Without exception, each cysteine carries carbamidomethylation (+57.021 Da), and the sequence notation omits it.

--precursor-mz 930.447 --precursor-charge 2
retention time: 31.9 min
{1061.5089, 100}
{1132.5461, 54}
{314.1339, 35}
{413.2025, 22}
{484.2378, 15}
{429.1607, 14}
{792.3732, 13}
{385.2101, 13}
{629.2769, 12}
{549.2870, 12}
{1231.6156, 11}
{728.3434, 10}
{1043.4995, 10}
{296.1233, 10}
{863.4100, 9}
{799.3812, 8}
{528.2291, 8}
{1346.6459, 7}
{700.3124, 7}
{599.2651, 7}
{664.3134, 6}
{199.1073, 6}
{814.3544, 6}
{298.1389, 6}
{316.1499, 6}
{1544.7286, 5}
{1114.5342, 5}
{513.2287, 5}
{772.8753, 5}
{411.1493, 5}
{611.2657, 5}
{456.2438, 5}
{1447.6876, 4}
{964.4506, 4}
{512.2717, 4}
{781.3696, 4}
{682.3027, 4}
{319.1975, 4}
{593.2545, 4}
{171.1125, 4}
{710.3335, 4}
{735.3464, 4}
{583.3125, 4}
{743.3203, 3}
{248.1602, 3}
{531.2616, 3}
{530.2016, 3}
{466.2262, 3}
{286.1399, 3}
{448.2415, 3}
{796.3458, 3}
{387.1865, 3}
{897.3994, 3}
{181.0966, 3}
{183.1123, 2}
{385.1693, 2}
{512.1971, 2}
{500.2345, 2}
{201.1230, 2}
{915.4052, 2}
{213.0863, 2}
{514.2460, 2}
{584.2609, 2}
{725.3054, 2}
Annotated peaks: internal-VA (171.1125); internal-PT-18 (181.0966); b2-18 (183.1123); internal-PT (199.1073); b2 (201.1230); internal-DP (213.0863); y2 (248.1602); internal-DVA (286.1399); internal-TDP-18 (296.1233); b3-18 (298.1389); internal-TDP (314.1339); b3 (316.1499); y3 (319.1975); a4 (385.2101); internal-TDVA (387.1865); b4 (413.2025); internal-DPTD (429.1607); y4 (448.2415); internal-PTDVA (484.2378); internal-PTAGAD (513.2287); b5 (514.2460); y11(2+) (531.2616); y5 (549.2870); b6-18 (611.2657); b6 (629.2769); y6 (664.3134); b7-18 (710.3335); b7 (728.3434); y7 (735.3464); y16(2+) (772.8753); b8-18 (781.3696); y8 (792.3732); b8 (799.3812); y9 (863.4100); y10 (964.4506); y11-18 (1043.4995); y11 (1061.5089); y12-18 (1114.5342); y12 (1132.5461); y13 (1231.6156); y14 (1346.6459); y15 (1447.6876); y16 (1544.7286)
Matches:
* VTDPTDVAPTAGADTEATK (secure, 99%)
Calculated monoisotopic mass: 1858.8796 Da; Explained intensity: 85%; Bonds covered: 16 of 18; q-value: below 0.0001; Protein's organism: Phaeocystis antarctica; Observed mass: 1858.879 Da; Stretches of unproven order: V1-T2, T18-K19

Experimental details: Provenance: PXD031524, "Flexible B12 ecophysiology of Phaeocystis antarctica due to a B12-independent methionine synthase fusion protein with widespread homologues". Sample species: Phaeocystis antarctica. The digesting enzyme was trypsin. Note that the instrument was Q Exactive.